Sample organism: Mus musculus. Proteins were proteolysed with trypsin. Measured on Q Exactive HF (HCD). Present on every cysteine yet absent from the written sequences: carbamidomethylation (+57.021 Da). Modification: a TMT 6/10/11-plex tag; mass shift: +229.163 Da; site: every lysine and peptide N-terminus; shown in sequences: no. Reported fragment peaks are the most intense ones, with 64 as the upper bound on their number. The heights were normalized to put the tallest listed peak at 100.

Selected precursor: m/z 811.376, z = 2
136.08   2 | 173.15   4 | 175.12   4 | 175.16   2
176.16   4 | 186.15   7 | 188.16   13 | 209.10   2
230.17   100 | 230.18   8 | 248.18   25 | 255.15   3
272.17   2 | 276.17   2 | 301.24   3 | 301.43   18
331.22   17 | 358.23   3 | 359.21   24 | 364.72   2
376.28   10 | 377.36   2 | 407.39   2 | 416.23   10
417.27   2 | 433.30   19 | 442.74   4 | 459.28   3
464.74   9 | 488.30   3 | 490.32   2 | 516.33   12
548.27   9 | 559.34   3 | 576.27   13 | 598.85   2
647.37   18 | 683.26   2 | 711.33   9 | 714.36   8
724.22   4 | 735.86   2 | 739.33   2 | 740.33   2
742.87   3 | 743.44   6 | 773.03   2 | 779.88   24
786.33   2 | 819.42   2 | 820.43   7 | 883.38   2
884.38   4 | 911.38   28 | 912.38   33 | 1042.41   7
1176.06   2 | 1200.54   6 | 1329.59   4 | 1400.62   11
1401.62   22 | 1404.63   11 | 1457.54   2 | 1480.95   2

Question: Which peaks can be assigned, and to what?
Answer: 136.08 is immonium Y, 230.17 is cleaved tag, 331.22 is a1, 359.21 is b1, 376.28 is y1, 416.23 is b2, 433.30 is y2, 516.33 is y3-CH4SO, 548.27 is a3, 576.27 is b3, 647.37 is y4-CH4SO, 711.33 is a4, 739.33 is b4, 819.42 is y6-CH4SO, 883.38 is a6, 911.38 is b6, 1042.41 is b7

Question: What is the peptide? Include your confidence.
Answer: EGCYGDMM(ox)GK (95%)

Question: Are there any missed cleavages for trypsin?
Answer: None were missed.

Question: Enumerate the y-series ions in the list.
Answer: y1 and y2.

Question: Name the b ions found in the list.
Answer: b1, b2, b3, b4, b6 and b7.